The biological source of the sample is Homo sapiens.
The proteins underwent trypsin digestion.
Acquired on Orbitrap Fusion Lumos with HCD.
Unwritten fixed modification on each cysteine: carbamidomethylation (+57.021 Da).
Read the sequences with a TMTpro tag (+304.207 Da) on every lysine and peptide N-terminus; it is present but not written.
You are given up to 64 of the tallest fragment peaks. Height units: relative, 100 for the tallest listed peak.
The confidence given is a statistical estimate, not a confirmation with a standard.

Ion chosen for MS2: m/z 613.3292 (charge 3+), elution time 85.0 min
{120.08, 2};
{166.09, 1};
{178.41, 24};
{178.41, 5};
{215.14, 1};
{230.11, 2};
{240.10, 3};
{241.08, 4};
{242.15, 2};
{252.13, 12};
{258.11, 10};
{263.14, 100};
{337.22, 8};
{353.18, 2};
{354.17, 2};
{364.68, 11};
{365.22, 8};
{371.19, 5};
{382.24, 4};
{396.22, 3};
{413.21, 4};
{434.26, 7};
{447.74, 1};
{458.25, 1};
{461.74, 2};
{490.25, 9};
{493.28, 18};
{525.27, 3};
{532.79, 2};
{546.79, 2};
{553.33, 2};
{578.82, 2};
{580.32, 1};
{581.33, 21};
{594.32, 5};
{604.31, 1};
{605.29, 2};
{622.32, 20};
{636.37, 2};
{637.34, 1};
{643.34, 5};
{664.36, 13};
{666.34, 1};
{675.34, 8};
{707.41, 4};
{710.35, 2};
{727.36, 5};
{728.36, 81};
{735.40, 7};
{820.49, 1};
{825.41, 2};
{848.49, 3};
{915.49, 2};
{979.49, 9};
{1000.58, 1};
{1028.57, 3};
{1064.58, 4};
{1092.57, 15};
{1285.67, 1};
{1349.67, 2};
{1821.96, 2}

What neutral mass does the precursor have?
Neutral mass = 3 × (m/z − 1.00728) = 1836.966 Da.

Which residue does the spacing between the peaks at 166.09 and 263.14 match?
A gap of 97.05 fits proline (P), residue mass 97.05.

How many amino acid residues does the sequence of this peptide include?
13 residues.

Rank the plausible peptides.
EFM[+15.9949]PPGLQELIPF
Confidence: very strong, 99%

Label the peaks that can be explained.
mz,ion
166.09,y1
263.14,y2
434.26,b1
581.33,b2
728.36,b3
825.41,b4
979.49,b6
1092.57,b7
1349.67,b9
664.36,b3-64
710.35,b3-18
915.49,b6-64
1028.57,b7-64
1285.67,b9-64
553.33,a2
1064.58,a7
230.11,int QE-28
240.10,int QE-18
242.15,int LQ
252.13,int PPG
258.11,int QE
353.18,int LQE-18
365.22,int PPGL
371.19,int LQE
396.22,int PGLQ
493.28,int PPGLQ
525.27,int PGLQE
622.32,int PPGLQE
120.08,F immonium

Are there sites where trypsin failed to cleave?
No, none.

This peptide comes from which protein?
Serine--tRNA ligase, cytoplasmic (SARS1, P49591), residues 458 to 470.

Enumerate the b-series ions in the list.
b1, b2, b3, b4, b6, b7 and b9.

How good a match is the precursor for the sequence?
The m/z calculates to 613.3292, so the error is +0.1 ppm.